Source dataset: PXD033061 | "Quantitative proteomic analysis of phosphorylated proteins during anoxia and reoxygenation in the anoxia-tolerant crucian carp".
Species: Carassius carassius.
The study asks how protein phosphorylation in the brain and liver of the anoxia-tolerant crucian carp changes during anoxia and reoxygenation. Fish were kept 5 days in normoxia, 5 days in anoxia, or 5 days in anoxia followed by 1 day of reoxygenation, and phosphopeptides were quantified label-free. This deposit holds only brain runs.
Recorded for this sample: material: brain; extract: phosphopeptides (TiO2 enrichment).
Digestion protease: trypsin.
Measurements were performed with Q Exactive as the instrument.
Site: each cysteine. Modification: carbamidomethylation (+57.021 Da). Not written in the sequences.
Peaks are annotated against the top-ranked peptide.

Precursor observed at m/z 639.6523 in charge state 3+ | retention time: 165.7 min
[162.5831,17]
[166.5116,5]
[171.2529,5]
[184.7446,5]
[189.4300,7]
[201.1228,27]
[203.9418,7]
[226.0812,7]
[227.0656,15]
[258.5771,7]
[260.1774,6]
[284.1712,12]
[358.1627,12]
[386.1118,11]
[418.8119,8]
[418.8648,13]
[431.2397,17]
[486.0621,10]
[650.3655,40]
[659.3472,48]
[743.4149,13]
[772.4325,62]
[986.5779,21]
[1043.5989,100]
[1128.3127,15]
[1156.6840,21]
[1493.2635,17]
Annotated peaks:
mz,ion
284.1712,y2 +HK
431.2397,y3 +F
659.3472,y5 +EV
772.4325,y6 +I
986.5779,y8 +TI
1043.5989,y9 +G
1156.6840,y10 +L
358.1627,b3 +(+42.01)-SDL
227.0656,b2-18
Shortlist:
* (+42.01)-SDLENCLGTIIEVFHK, probability 99%
Theoretical neutral mass: 1915.9350 Da
Precursor error: +0.1 ppm
Matched intensity: 58%
Bonds covered: 8 of 15
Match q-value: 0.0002
Protein: Protein S100-B-like (LOC113040185, A0A6P6J2K7)
Residues whose order the peaks leave open: S1-L3, E4-C6, T9-I10, E12-V13, H15-K16